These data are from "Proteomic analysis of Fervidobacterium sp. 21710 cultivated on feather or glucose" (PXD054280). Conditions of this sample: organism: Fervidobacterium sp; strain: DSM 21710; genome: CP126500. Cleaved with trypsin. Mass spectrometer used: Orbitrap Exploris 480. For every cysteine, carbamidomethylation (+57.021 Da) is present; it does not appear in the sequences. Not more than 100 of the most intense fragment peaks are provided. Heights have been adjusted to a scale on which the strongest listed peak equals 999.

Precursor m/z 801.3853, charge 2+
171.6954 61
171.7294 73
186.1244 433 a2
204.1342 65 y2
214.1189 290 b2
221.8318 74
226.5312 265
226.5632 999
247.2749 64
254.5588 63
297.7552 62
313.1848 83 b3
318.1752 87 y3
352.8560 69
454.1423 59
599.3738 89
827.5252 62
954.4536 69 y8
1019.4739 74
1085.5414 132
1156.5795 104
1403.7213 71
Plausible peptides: {"NVVSTM[Oxidation]FNDFINGK": "high, 90%"}
Precursor error: +0.3 ppm; Intensity explained: 31%; Observed mass: 1600.756 Da